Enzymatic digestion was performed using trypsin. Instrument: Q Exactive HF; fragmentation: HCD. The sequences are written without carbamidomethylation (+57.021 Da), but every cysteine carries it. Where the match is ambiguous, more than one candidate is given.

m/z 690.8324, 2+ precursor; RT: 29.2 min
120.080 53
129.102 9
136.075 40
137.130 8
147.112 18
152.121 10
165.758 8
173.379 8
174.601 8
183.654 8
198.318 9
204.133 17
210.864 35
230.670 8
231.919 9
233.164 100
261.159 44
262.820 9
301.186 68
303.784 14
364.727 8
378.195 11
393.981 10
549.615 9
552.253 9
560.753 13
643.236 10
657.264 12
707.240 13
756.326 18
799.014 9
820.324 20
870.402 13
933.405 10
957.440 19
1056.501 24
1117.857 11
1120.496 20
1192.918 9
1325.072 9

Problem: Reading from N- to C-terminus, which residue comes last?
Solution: The residue is lysine (K).

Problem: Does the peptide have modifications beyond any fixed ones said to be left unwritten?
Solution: Yes. On the peptide: oxidation on M8.

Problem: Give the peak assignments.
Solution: 147.112 y(1) +K | 204.133 y(2) +G | 301.186 y(3) +P | 378.195 y(7)++ | 870.402 y(8) +D | 957.440 y(9) +S | 1120.496 y(10) +Y | 560.753 y(10)++ | 261.159 b(2) +FL | 129.102 y(1)-H2O | 1056.501 y(10)-CH4SO | 233.164 a(2) | 120.080 imm(F) | 136.075 imm(Y)

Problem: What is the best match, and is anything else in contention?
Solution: FLYSDGHM[Oxidation]IPGK
Match confidence: high
Alternative assignments: -

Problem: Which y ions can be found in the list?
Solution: y1, y2, y3, y7, y8, y9 and y10.